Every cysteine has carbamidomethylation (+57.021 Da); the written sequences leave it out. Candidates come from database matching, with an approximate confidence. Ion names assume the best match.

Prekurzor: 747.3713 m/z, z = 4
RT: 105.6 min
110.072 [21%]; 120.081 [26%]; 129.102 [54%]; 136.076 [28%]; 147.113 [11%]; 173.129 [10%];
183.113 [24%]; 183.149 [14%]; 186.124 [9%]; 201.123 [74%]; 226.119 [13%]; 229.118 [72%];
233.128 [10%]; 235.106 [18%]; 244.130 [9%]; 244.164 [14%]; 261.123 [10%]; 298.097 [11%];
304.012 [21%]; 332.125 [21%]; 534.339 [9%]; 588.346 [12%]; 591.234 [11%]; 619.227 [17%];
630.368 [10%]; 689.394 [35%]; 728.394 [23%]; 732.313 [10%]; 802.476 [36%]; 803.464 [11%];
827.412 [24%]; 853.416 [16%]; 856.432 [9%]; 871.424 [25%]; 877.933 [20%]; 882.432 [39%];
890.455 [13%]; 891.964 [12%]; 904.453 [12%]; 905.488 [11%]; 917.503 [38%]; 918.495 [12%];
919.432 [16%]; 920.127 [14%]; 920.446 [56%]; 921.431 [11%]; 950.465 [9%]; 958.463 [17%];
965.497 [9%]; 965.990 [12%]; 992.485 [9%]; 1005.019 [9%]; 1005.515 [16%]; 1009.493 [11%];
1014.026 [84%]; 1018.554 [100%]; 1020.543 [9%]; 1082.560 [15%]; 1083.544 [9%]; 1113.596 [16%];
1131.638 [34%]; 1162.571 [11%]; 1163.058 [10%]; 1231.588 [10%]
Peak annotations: 147.113 (y1 +K), 588.346 (y5), 689.394 (y6 +T), 802.476 (y7 +I), 917.503 (y8 +D), 1018.554 (y9 +T), 1131.638 (y10 +I), 630.368 (y11++ +K), 891.964 (y16++), 965.497 (y17++ +F), 1014.026 (y18++ +P), 1082.560 (y19++ +H), 1162.571 (y20++ +C), 853.416 (y22+++ +SF), 882.432 (y23+++ +S), 920.127 (y24+++ +I), 958.463 (y25+++ +D), 229.118 (b2 +ID), 871.424 (b23+++), 129.102 (y1-H2O), 1005.019 (y18-H2O++), 1005.515 (y18-NH3++), 201.123 (a2), 235.106 (internal SF), 244.130 (internal DK), 298.097 (internal CH), 110.072 (imm(H)), 120.081 (imm(F)), 136.076 (imm(Y)), 965.990 (y17++ isotope)
First choice: IDISSFCHPFYTGSDKITDITGRVEK, confident
PTMs: only the fixed ones
Formula: C132H204N34O43S
Theoretical neutral mass: 2985.4542 Da
Error: +0.6 ppm
Bond coverage: 18 of 25
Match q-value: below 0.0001
Stretches of unproven order: S5-F6, Y11-D15, G22-R23, V24-E25

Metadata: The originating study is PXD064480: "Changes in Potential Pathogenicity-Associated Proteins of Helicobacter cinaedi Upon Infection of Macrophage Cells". The biological material was derived from Helicobacter cinaedi CCUG 18818 = ATCC BAA-847. Recorded for this sample: strain: ATCC BAA-847. The digesting enzyme was trypsin. Spectra were acquired on Q Exactive HF.